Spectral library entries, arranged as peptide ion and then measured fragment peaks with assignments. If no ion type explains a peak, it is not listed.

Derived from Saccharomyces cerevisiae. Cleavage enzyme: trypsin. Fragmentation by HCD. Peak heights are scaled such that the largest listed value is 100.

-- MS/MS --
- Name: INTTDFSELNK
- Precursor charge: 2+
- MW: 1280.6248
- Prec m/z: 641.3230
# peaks
102.055;32.5% imm E
120.082;53.3% imm F
129.103;100.0% y1-H2O
130.087;46.2% y1-NH3
147.114;48.9% y1
211.109;36.0% b2-NH3
228.135;76.9% b2
261.159;57.8% y2
590.318;49.6% y5
737.379;62.4% y6
936.421;27.7% y8-NH3
953.458;56.4% y8
1054.512;65.3% y9
1151.535;29.8% y10-NH3
1168.549;31.1% y10
How sure: 99%

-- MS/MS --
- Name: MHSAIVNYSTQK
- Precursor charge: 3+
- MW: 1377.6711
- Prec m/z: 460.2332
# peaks
104.054;16.8% imm M
110.072;34.9% imm H
129.103;45.5% y1-H2O
130.087;26.1% y1-NH3
136.076;100.0% imm Y
147.114;38.5% y1
223.110;15.1% int. YS-CO
251.103;29.6% int. YS
258.147;11.3% y2-NH3
269.108;19.2% b2
376.221;15.6% y3
409.172;15.4% b4-H2O
427.177;22.9% b4
463.255;19.5% y4
512.268;9.4% a5
540.262;33.4% b5
626.321;21.2% y5
740.371;13.7% y6
How sure: 99%

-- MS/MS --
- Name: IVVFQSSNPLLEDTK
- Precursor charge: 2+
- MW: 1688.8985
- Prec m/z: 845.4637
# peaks
120.081;33.3% imm F
129.103;18.3% y1-H2O
147.114;16.7% y1
185.166;59.0% a2
213.161;100.0% b2
219.150;17.0% int. VF-CO
247.146;14.3% int. VF
248.161;11.8% y2
276.135;19.0% int. FQ
312.231;36.9% b3
605.323;17.9% y5
815.456;65.3% y7
1016.527;26.2% y9
1103.577;54.9% y10
1214.606;27.1% y11-NH3
1231.626;19.0% y11
1378.695;38.0% y12
1477.782;13.4% y13
How sure: 99%